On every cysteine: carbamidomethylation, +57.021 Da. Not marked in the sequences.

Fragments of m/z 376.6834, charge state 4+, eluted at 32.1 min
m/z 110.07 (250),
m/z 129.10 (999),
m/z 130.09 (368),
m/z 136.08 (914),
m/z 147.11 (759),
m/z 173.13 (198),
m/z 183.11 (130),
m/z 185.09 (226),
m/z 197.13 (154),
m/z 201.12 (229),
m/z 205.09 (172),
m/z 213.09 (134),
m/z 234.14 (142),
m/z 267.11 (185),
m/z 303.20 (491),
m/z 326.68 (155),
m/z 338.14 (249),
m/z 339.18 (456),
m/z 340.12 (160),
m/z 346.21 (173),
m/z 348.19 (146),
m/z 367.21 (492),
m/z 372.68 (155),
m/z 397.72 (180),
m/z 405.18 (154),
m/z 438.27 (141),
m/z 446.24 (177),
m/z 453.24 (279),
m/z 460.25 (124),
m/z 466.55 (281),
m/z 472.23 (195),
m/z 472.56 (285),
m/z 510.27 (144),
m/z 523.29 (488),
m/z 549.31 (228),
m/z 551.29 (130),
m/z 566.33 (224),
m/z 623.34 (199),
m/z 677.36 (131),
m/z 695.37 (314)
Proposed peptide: AQ[Deamidated]HEDQVEQYKK - 65% / AQHEDQ[Deamidated]VEQYKK - 30%
Too few site-determining ions to place the modification firmly.
Taxon: Homo sapiens
Peaks accounted for for the leading candidate:
* 129.10 = y1-H2O
* 136.08 = Y immonium
* 147.11 = y1
* 339.18 = y5-H2O(2+)
* 130.09 = y1-NH3
* 695.37 = y5
* 453.24 = y7-NH3(2+)
* 110.07 = H immonium
* 338.14 = b3
* 549.31 = y4-NH3
* 566.33 = y4
* 267.11 = int. Q[Deamidated]H
* 397.72 = y6(2+)
* 405.18 = b7(2+)
* 348.19 = y5(2+)
* 438.27 = y3
* 677.36 = y5-H2O

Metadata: The specimen is from Homo sapiens. These are HCD spectra.